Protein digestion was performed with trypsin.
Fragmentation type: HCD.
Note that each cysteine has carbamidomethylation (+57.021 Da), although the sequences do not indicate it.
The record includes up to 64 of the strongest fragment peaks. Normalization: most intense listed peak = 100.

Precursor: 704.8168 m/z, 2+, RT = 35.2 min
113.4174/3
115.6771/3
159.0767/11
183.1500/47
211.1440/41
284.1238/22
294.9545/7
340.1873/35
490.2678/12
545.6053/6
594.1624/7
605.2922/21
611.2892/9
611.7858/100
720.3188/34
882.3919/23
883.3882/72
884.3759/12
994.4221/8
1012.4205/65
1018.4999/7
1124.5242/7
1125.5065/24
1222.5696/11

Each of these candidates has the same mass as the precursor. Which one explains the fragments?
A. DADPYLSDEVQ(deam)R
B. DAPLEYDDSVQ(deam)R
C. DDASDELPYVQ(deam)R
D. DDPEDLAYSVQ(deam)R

B, sequence DAPLEYDDSVQ(deam)R.

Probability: 0.99
Fragment annotation: 159.0767 a2; 183.1500 int PL-CO; 211.1440 int PL; 284.1238 b3; 340.1873 int PLE; 490.2678 y4; 605.2922 y5; 611.7858 y10²⁺; 720.3188 y6; 883.3882 y7; 994.4221 y8-H2O; 1012.4205 y8; 1125.5065 y9; 1222.5696 y10